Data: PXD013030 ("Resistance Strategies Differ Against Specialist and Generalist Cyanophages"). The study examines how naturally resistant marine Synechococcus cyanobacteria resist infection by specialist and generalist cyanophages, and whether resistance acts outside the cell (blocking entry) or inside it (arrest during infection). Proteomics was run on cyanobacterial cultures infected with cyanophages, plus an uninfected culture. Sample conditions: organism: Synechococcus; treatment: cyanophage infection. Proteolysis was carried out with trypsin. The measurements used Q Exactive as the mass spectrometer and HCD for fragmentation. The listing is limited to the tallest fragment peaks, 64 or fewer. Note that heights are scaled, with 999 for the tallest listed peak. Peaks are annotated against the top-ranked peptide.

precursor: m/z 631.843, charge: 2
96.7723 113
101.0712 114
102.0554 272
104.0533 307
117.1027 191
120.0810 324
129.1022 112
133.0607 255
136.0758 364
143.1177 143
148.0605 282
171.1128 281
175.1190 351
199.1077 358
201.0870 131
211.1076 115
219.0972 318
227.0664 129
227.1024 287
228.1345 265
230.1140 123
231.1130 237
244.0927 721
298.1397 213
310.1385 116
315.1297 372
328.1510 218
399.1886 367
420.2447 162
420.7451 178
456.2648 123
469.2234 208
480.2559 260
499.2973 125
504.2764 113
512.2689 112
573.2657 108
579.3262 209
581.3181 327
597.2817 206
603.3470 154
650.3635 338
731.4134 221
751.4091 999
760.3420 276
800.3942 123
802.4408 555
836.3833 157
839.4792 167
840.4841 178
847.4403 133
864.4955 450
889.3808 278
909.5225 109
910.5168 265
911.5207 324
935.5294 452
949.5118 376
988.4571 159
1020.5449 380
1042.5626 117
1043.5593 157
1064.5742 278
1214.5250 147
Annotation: {"175.1190": "y1 +R", "480.2559": "y4 +GTF", "579.3262": "y5 +V", "650.3635": "y6 +A", "751.4091": "y7 +T", "864.4955": "y8 +I", "935.5294": "y9 +A", "1064.5742": "y10 +E", "581.3181": "y11²⁺ +P", "199.1077": "b2 +TP", "328.1510": "b3 +E", "399.1886": "b4 +A", "512.2689": "b5 +I", "310.1385": "b3-H2O", "171.1128": "a2", "228.1345": "int. AVG", "298.1397": "int. PEA", "102.0554": "E immonium", "120.0810": "F immonium"}
Peptide call: TPEAITAVGTFR
Confidence: very strong, 99%
Mods: none | Theoretical neutral mass: 1261.6667 Da | Intensity explained: 39% | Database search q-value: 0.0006 | Observed mass: 1261.671 Da | Order not shown by the fragments: G9-F11